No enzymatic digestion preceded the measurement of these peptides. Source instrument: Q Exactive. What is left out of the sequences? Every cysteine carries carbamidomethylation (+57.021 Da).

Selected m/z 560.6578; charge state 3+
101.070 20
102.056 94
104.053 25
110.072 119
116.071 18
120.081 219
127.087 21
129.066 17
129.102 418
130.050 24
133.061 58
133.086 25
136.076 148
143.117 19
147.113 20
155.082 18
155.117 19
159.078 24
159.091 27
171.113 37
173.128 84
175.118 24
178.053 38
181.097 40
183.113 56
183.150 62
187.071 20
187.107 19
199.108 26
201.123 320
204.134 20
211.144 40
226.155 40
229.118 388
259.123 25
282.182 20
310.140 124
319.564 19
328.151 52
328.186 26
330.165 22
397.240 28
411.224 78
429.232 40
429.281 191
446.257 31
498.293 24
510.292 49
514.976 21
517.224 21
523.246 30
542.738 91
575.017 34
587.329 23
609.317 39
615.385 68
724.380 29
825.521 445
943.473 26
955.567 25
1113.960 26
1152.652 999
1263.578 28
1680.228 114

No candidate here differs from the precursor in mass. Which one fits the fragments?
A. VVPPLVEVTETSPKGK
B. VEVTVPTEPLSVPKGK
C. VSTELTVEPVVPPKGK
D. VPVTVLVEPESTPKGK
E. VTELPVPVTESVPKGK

B, that is, VEVTVPTEPLSVPKGK. b and y ions matched in the spectrum: 3 for A, 9 for B, 4 for C, 4 for D and 6 for E.

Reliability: 0.99
Assigned peaks: 1152.652 (y11+), 825.521 (y8+), 129.102 (y1-H2O+), 229.118 (b2+), 201.123 (a2+), 429.281 (y4+), 310.140 (internal PTE-H2O), 102.056 (imm E), 411.224 (b4-H2O+), 615.385 (y6+), 183.150 (internal PL-CO), 328.151 (internal PTE), 510.292 (b5-H2O+), 429.232 (b4+), 226.155 (internal PK), 181.097 (internal PT-H2O), 211.144 (internal PL), 171.113 (internal PT-CO), 328.186 (b3+), 199.108 (internal PT), 330.165 (internal EVT), 204.134 (y2+), 147.113 (y1+), 187.107 (y2-NH3+)